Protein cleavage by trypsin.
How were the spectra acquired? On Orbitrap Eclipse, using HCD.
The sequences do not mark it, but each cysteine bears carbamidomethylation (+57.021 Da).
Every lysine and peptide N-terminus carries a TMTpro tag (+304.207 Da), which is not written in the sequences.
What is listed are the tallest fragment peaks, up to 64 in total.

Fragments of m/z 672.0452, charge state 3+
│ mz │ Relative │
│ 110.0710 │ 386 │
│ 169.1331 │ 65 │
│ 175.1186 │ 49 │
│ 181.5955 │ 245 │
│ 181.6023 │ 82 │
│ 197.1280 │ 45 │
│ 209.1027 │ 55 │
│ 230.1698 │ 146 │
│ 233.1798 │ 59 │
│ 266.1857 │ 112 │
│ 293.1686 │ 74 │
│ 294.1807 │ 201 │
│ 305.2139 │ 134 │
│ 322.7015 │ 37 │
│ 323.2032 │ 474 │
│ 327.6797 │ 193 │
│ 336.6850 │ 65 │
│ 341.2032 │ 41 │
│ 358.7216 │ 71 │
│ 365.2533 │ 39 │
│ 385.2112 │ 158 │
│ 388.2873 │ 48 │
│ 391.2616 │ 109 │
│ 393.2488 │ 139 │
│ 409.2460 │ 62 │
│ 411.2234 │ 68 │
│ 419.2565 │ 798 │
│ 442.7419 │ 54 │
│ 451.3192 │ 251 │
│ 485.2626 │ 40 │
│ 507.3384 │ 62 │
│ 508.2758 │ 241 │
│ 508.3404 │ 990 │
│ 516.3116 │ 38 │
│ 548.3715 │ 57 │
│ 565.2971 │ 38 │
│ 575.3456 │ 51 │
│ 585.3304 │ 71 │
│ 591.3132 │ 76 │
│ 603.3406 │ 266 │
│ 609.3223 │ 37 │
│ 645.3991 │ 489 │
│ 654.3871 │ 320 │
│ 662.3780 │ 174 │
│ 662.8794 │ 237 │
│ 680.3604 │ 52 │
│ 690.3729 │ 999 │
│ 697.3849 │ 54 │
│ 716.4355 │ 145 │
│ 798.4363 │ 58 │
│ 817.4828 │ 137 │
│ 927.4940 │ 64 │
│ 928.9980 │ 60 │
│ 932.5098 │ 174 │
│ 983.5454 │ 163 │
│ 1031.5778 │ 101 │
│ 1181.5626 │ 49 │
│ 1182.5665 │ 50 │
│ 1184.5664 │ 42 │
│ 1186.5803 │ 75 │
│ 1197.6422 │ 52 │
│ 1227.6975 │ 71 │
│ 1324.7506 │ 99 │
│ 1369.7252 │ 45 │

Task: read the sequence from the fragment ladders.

Charge 3+ and m/z 672.0452 put the neutral mass of the precursor at 2013.114 Da.

With water plus a proton (19.018) as the starting point, the y ladder from the C-terminus reads:
y1 451.3192: +432.3014 = K(+304.21)
y2 508.3404: +57.0212 = G
y3 645.3991: +137.0587 = H
y4 716.4355: +71.0364 = A
y5 817.4828: +101.0473 = T
y6 932.5098: +115.0270 = D
y7 1031.5778: +99.0680 = V
y9 1227.6975: +196.1197 = a mass that would fit P + V
y10 1324.7506: +97.0531 = P
Step from the last y ion to MH+: 689.37 = a gap, not read here

The b series is read from the N-terminus and starts from a proton (1.007):
b1 419.2565: +418.2492 = N with the terminal +304.21
b2 516.3116: +97.0551 = P
b3 603.3406: +87.0290 = S
b4 690.3729: +87.0323 = S
b? 983.5454: +293.1725 = a mass that would fit H + R
b? 1197.6422: +214.0968 = a mass that would fit D + V
b? 1369.7252: +172.0830 = a mass that would fit A + T
The last b ion falls 626.39 short of MH+ minus water, which corresponds to a gap, not read here

Sequence with mass gaps: NPSSP[196.1197]VDTAHGK.

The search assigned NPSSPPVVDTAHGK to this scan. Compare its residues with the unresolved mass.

196.1197 = PV (calculated 196.121)
Whole peptide: calculated 2013.114 Da, measured 2013.114.

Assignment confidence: 0.99
Identified fragments: 690.3729 is b4+, 508.3404 is y2+, 419.2565 is b1+, 645.3991 is y3+, 323.2032 is y3++, 110.0710 is imm H, 603.3406 is b3+, 451.3192 is y1+, 508.2758 is internal PPVVD, 662.8794 is y10++, 294.1807 is internal PPV, 932.5098 is y6+, 662.3780 is a4+, 983.5454 is b7+, 716.4355 is y4+, 393.2488 is internal PPVV, 817.4828 is y5+, 305.2139 is tag ion, 391.2616 is a1+, 1031.5778 is y7+, 1324.7506 is y10+, 1227.6975 is y9+, 358.7216 is y4++, 585.3304 is b3-H2O+, 411.2234 is internal PVVD, 169.1331 is internal PV-CO, 409.2460 is y5++, 798.4363 is y13++, 209.1027 is internal AH, 697.3849 is y11-H2O++, 1197.6422 is b9+, 575.3456 is a3+, 197.1280 is internal PV, 1369.7252 is b11+, 565.2971 is internal PSSPPV, 516.3116 is b2+, 609.3223 is internal PPVVDT